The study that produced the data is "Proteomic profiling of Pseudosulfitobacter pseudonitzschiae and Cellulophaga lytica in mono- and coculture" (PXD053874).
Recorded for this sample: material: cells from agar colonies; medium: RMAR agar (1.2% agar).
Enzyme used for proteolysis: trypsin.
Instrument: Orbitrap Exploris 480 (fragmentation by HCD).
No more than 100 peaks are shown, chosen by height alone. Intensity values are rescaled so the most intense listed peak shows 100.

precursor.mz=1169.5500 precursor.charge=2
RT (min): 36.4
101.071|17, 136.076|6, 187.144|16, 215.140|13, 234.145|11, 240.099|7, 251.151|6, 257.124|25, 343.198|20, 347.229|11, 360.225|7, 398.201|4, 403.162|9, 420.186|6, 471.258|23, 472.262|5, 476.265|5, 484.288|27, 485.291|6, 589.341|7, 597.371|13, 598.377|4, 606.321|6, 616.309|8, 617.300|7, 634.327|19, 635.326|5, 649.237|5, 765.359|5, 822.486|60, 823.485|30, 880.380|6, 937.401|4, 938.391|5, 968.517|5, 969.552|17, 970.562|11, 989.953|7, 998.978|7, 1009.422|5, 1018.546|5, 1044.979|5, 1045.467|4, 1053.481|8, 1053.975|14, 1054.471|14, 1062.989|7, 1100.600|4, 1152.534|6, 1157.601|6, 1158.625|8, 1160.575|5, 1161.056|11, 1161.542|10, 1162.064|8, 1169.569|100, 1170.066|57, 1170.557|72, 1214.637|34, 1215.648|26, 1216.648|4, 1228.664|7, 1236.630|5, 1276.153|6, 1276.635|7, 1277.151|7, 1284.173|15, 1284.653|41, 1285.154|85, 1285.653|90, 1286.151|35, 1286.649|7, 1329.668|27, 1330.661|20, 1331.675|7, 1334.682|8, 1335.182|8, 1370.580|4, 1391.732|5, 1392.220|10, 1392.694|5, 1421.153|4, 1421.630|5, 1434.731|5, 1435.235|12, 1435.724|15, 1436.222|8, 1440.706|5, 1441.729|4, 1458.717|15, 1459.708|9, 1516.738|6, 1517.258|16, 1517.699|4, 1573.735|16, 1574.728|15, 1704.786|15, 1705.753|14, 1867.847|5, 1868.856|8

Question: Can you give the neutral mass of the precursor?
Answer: A neutral mass of 2337.085 Da follows from (m/z − 1.00728) × 2.

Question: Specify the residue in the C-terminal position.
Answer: It is lysine (K).

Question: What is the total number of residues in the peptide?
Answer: Number of residues: 20.

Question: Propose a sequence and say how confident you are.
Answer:
1) TLQQYMDEN[Deamidated]GGMFPQLHISK | very high, 99%

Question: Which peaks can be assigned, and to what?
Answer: y7 822.486 | y11 1214.637 | y7 iso1 823.485 | y12 1329.668 | y4 484.288 | y11 iso1 1215.648 | QQ internal 257.124 | b4 471.258 | y12 iso1 1330.661 | b3 343.198 | b5 634.327 | y8 969.552 | imm(Q) 101.071 | y14 1573.735 | a2 187.144 | y13 1458.717 | y15 1704.786 | y14 iso1 1574.728 | y18-17^2+ iso1 1054.471 | y18-17^2+ 1053.975 | b2 215.140 | y5 597.371 | y2 234.145 | y3 347.229 | y8 iso1 970.562 | y16 iso1 1868.856 | y18-18^2+ 1053.481 | b5-18 616.309 | b5-17 617.300 | y12 iso2 1331.675 | y17-17^2+ 989.953 | b7 880.380 | QQY internal 420.186 | y10 1157.601 | imm(Y) 136.076 | y4 iso1 485.291 | LH internal 251.151 | y16 1867.847 | y13-18 1440.706 | PQLH internal 476.265 | b8 1009.422 | b6 765.359 | b5 iso1 635.326 | b4 iso1 472.262 | y11 iso2 1216.648 | y9 1100.600 | y5 iso1 598.377

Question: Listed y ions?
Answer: y2, y3, y4, y5, y7, y8, y9, y10, y11, y12, y13, y14, y15 and y16.

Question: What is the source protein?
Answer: RagB/SusD domain-containing protein (Celly_2490, F0RI26, Cellulophaga lytica), residues 441 to 460.

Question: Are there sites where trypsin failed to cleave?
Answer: It has none.